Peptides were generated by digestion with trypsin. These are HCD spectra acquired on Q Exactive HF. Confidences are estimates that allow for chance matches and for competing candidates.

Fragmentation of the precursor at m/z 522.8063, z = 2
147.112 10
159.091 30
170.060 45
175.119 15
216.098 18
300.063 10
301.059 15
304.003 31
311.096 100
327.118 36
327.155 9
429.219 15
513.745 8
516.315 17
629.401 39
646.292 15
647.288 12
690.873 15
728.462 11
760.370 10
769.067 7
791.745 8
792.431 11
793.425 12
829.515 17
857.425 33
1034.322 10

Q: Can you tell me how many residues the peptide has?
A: The peptide is 9 residues long.

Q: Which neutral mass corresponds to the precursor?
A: By the relation M = (m/z − 1.00728) × 2, M is 1043.598 Da.

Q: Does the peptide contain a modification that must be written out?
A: Modifications to report: none.

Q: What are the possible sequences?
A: TNTVILIDR - secure, 99%

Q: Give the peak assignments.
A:
- 175.119: y1
- 216.098: b2
- 516.315: y4
- 629.401: y5
- 728.462: y6
- 829.515: y7

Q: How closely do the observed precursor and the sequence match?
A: Expected m/z 522.8060; deviation +0.5 ppm.

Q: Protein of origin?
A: Transport and Golgi organization protein 2 homolog isoform X1 (tango2, A0A8M2BJ62), residues 236 to 244.

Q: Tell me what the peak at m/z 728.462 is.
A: The identity of the m/z 728.462 peak is y6: the last 6 residues (VILIDR), charge 1+.

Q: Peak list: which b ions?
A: b2.